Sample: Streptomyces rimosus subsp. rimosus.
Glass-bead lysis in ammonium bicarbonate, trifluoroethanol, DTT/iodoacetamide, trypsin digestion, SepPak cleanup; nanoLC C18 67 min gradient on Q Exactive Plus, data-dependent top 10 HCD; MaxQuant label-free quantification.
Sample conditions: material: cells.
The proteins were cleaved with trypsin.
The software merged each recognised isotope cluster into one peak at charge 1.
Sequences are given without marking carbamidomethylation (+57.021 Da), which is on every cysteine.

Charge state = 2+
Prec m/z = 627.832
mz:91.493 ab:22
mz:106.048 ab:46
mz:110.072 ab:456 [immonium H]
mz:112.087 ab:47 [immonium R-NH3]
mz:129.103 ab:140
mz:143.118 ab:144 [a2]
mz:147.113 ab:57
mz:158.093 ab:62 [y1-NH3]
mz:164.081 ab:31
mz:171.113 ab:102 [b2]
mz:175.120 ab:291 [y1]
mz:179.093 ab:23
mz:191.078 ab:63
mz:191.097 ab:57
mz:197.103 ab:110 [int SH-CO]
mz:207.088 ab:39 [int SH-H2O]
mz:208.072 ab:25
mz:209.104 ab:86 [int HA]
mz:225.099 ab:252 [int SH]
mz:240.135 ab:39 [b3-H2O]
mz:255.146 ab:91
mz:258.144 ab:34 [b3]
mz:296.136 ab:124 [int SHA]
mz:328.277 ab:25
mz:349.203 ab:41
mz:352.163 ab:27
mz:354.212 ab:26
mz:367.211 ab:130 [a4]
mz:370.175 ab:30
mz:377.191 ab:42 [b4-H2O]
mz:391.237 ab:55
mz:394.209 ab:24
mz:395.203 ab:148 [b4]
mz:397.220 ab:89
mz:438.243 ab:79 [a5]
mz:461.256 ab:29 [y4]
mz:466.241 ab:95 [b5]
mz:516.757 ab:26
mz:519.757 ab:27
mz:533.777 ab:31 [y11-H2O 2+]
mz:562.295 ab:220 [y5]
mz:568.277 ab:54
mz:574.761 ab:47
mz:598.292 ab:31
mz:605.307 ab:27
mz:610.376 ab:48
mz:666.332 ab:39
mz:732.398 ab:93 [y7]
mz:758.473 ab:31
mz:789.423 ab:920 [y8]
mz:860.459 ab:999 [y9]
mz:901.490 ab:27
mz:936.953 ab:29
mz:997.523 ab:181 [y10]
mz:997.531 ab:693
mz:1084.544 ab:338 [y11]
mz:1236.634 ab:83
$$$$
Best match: AVSHAGGLTASQR
Estimated probability: 99%
Close rivals: n/a
PTMs: none
Elemental formula: C51H87N19O18
Theoretical neutral mass: 1253.6476 Da
Bond coverage: 8 of 12
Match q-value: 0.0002
Protein's organism: Streptomyces rimosus
Precursor neutral mass: 1253.649 Da
Order not fixed by the main ion series: A1-V2, G7-L8, A10-Q12